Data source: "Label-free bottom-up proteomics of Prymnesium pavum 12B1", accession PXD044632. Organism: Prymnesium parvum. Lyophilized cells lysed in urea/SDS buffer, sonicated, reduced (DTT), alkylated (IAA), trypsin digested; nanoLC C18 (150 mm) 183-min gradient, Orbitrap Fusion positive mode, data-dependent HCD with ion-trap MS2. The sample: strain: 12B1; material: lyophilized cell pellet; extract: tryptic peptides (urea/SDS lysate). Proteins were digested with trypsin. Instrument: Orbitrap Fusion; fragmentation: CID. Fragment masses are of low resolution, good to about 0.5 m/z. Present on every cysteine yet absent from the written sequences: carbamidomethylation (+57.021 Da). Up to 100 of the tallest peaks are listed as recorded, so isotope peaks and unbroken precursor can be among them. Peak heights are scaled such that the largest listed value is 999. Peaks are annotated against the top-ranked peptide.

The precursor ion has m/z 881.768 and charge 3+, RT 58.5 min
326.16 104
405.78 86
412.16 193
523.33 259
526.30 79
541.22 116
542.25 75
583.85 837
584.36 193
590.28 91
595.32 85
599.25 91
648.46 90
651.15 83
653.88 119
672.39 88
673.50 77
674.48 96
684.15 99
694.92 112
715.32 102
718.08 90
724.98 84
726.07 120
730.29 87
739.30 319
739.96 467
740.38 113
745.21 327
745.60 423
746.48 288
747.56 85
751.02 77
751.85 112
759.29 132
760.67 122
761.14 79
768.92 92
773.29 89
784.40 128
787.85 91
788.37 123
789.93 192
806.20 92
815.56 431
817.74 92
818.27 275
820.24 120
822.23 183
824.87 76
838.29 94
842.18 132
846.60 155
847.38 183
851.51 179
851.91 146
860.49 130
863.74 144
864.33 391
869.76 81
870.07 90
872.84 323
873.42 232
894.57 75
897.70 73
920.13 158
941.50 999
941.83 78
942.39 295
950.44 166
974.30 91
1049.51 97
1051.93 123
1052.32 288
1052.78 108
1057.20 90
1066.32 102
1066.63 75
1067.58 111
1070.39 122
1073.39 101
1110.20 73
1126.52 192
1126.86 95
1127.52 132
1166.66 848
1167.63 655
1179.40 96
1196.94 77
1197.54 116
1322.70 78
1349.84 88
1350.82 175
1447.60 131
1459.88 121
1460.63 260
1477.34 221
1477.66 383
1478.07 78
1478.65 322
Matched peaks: 541.22 = b5; 583.85 = y12++; 648.46 = y7; 739.30 = b15++; 745.60 = y8; 787.85 = b16++; 806.20 = b8; 851.91 = b17++; 941.50 = y10; 1049.51 = b10-NH3; 1051.93 = y22++; 1066.32 = b10; 1166.66 = y12; 1167.63 = y12 isotope; 1477.66 = b15
Peptide: EAPKDPPAPYPADGAPQPVPSAASNAK
ID confidence: 0.90
Other contenders: none
Calculated mass: 2642.2976 Da | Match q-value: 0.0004 | Protein: CS domain-containing protein (AB1Y20_017798, A0AB34JMM3) | Location: 277-303 | Organism: Prymnesium parvum | Neutral mass: 2642.282 Da